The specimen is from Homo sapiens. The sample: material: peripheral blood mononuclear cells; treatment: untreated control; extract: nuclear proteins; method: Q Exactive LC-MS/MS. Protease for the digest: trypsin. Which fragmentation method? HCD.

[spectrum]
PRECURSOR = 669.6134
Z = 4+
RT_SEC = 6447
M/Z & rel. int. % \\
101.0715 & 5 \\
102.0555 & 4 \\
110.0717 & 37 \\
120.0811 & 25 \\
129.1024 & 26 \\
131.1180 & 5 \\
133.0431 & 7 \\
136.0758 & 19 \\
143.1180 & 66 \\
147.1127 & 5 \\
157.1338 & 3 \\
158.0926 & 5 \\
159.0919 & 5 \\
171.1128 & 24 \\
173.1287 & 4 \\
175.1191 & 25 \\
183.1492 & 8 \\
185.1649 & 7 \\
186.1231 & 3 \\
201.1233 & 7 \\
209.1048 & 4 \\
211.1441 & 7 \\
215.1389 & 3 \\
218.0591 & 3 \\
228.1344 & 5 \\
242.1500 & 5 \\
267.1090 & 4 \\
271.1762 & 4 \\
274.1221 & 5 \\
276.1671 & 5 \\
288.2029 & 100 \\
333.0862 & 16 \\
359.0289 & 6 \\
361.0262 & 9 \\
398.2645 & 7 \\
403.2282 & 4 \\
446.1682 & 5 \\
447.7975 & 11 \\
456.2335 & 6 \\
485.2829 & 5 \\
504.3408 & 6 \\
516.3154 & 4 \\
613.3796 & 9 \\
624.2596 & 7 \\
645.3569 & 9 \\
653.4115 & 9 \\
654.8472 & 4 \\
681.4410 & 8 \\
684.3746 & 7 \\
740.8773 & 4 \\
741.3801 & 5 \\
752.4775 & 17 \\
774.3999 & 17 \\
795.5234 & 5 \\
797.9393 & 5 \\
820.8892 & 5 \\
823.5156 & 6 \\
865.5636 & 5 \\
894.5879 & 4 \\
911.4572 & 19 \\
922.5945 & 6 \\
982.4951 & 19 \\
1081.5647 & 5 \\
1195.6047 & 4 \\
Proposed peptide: GLASRKPLVLC[Carbamidomethyl]GDLNVAHEEIDLR, 0.99
Chemical formula: C115H195N35O36S; Bonds covered: 18 of 23; Protein: DNA repair nuclease/redox regulator APEX1 (APEX1, P27695); Protein positions: 198-221; Taxon: Homo sapiens; Residues the ladder does not order: G1-L2, S4-R5, P7-L8, V9-L10, G12-D13
Peak annotations:
y1 175.1191
y2 288.2029
y3 403.2282
y4 516.3154
y5 645.3569
y6 774.3999
y7 911.4572
y7^2 456.2335
y8 982.4951
y9 1081.5647
y10 1195.6047
y11^2 654.8472
y13^2 740.8773
y14^2 820.8892
b2 171.1128
b3 242.1500
b5 485.2829
b6 613.3796
b8 823.5156
b13^2 684.3746
b15^2 797.9393
y1-NH3 158.0926
y2-NH3 271.1762
a2 143.1180
a8 795.5234
int(PL-CO) 183.1492
int(AH) 209.1048
int(PL) 211.1441
int(C[Carbamidomethyl]G) 218.0591
int(LN) 228.1344
int(HE) 267.1090
int(LC[Carbamidomethyl]) 274.1221
int(C[Carbamidomethyl]GD) 333.0862
int(LC[Carbamidomethyl]GD) 446.1682
E immonium 102.0555
H immonium 110.0717
C(cam) immonium 133.0431
y13^2 13C 741.3801